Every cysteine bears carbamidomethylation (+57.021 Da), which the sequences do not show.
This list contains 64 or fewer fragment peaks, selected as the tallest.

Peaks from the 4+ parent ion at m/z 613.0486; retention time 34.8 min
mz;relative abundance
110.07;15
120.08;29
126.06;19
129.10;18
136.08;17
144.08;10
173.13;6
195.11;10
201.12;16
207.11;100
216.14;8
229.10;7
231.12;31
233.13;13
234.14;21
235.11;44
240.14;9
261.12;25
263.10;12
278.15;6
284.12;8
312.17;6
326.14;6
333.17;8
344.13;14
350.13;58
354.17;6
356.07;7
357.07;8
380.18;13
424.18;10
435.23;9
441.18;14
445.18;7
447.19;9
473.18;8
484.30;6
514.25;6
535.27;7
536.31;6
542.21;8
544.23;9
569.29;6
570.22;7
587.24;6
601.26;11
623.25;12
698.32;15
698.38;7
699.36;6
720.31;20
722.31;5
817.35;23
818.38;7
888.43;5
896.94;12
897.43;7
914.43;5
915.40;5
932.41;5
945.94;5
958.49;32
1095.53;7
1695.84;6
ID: SFDIPPPPMDEKHPYYTSISK (prob. 90%)
Modifications: none
Formula: C113H165N25O34S
Intensity explained: 53%
Bond coverage: 8 of 20
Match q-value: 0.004
Taxon: Oryctolagus cuniculus
Peak labels:
207.11,a2
350.13,b3
235.11,b2
958.49,y8
120.08,imm F
234.14,y2
129.10,y1-H2O
136.08,imm Y
201.12,internal-SI
698.32,internal-PPMDEK
110.07,imm H
344.13,internal-PMD
441.18,internal-PPMD
263.10,internal-FD
896.94,y15^2
216.14,y2-H2O
229.10,internal-PM
1095.53,y9
698.38,y6
1695.84,y14
888.43,y15-NH3^2

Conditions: Taxon: Oryctolagus cuniculus. Experimental condition: strain: paternal line R; material: seminal plasma; extract: 1D SDS-PAGE gel slices, in-gel trypsin digest. Protein cleavage by trypsin. Spectrometer: TripleTOF 5600.